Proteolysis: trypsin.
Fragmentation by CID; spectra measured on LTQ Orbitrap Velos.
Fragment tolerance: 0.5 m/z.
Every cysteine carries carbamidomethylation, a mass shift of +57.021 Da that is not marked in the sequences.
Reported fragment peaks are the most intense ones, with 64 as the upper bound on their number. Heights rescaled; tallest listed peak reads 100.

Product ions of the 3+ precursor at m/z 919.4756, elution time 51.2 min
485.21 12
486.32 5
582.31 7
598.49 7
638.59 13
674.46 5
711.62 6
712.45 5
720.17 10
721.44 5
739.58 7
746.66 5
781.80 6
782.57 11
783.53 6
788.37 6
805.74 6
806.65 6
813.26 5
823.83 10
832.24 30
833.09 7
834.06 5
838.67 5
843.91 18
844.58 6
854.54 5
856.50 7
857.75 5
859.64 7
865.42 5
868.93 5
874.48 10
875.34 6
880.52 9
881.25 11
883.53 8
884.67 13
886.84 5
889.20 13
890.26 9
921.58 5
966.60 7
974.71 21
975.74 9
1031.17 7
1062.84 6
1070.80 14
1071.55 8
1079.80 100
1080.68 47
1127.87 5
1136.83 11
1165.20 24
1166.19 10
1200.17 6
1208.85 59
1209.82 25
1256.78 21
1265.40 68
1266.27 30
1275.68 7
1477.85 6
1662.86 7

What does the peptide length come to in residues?
25 residues long.

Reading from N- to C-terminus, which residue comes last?
Residue: arginine (R).

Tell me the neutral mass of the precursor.
2755.405 Da; that is (m/z − 1.00728) times 3.

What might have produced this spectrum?
- VQLSGNPILGDGKSDNQNHALIFYR, confident

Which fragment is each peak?
y4 598.49; y6 782.57; y10 1275.68; y10 2+ 638.59; y12 1477.85; y12 2+ 739.58; y14 1662.86; y14 2+ 832.24; y15 2+ 889.20; y17 2+ 974.71; y18 2+ 1031.17; y19 2+ 1079.80; y19 3+ 720.17; y21 2+ 1165.20; y22 2+ 1208.85; y23 2+ 1265.40; y23 3+ 843.91; b6-NH3 582.31; y3 or b5 485.21; y15-H2O 2+ or y24-H2O 3+ 880.52; y20 2+ or b22 2+ 1136.83; y6 isotope 783.53

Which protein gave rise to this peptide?
1,3-beta-glucan synthase component FKS1 (FKS1, P38631), residues 1070 to 1094; number of other genes with the same peptide: 1.

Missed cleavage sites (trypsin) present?
1, after K13.

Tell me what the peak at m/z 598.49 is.
m/z 598.49 is assigned as y4, that is, the last 4 residues (IFYR), charge 1+.